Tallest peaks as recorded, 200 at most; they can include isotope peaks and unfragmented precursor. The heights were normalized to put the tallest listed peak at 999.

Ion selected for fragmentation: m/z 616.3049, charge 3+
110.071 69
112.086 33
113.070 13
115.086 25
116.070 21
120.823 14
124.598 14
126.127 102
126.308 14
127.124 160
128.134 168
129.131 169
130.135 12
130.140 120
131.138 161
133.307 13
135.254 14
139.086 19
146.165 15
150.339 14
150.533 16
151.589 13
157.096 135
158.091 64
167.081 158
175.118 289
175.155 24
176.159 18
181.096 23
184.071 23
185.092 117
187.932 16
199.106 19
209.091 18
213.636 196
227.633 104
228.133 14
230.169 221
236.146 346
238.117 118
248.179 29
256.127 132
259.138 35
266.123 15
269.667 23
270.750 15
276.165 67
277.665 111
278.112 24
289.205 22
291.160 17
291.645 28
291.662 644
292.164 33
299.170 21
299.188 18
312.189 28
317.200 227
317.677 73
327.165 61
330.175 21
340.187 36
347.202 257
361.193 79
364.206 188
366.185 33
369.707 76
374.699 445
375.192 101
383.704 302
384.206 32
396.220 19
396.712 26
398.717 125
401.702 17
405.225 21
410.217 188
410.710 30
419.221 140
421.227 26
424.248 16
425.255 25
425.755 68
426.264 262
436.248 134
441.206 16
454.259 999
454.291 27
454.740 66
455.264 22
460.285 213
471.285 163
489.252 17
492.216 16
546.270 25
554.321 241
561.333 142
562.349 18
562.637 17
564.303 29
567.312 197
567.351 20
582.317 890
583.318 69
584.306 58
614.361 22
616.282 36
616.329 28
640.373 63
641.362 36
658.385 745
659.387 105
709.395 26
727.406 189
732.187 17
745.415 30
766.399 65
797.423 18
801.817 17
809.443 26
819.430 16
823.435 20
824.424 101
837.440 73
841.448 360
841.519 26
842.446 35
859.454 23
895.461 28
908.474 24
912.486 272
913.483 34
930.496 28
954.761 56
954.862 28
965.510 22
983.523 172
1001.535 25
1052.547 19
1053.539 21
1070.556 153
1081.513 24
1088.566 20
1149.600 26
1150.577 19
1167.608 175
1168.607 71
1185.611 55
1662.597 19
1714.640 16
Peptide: [TMT6plex]-SHQPSAANS[Phospho]PTLATR
Chance of being right: 99%
PTMs: a TMT 6/10/11-plex tag on the N-terminus and phosphorylation on S9
Elemental formula: C71[13C]4H125N23[15N]O28P
Monoisotopic mass: 1845.8937 Da
Explained intensity: 79%
Cleavages seen: 13 of 14
Protein's organism: Chlamydomonas reinhardtii
Neutral mass: 1845.893 Da
Order not fixed by the main ion series: N8-S9
Peak identities: 110.07 [Imm-H], 112.09 [Imm-R-17], 126.13 [reporter], 127.12 [reporter], 128.13 [reporter], 129.13 [reporter], 130.14 [reporter], 130.14 [reporter], 131.14 [reporter], 157.10 [int(PS-28)], 158.09 [y1-17], 167.08 [int(PS-18)], 175.12 [y1], 181.10 [int(PT-18)], 185.09 [int(PS)], 199.11 [int(PT)], 227.63 [b2^2+], 228.13 [b2^2+ 13C], 230.17 [intact tag], 238.12 [int(PSA-18)], 256.13 [int(PSA)], 259.14 [y2-17], 266.12 [int(HQ)], 276.17 [y2], 289.21 [a1], 291.66 [b3^2+], 292.16 [b3^2+ 13C], 312.19 [int(PTL)], 317.20 [b1], 327.17 [int(PSAA)], 330.18 [y3-17], 340.19 [b4^2+], 347.20 [y3], 364.21 [y7-98^2+], 374.70 [b5-18^2+], 375.19 [b5-17^2+], 383.70 [b5^2+], 384.21 [b5^2+ 13C], 410.22 [b6-18^2+], 410.71 [b6-17^2+], 419.22 [b6^2+], 421.23 [y8-98^2+], 426.26 [a2], 436.25 [b2-18], 441.21 [int(PSAAN)], 454.26 [b2], 454.74 [b7^2+], 455.26 [b2 13C], 460.29 [y4], 546.27 [b9-98^2+], 554.32 [a3], 561.33 [y5], 564.30 [b3-18], 582.32 [b3], 583.32 [b3 13C], 584.31 [y12-98^2+], 640.37 [y6-18], 641.36 [y6-17], 658.39 [y6], 659.39 [y6 13C], 727.41 [y7-98], 766.40 [b5], 809.44 [a6], 819.43 [b6-18], 837.44 [b6], 841.45 [y8-98], 842.45 [y8-98 13C], 908.47 [b7], 912.49 [y9-98], 913.48 [y9-98 13C], 983.52 [y10-98], 1070.56 [y11-98], 1167.61 [y12-98], 1168.61 [y12-98 13C]

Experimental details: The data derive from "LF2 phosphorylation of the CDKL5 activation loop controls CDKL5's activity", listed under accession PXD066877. Biological source: Chlamydomonas reinhardtii. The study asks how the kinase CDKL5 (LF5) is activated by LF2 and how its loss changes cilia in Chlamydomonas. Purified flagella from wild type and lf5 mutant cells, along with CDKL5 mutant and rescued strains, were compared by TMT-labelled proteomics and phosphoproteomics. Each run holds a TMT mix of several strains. Recorded for this sample: method: TMT 6-plex, Q Exactive Plus. For digestion, trypsin was used. MS2 fragmentation method: HCD.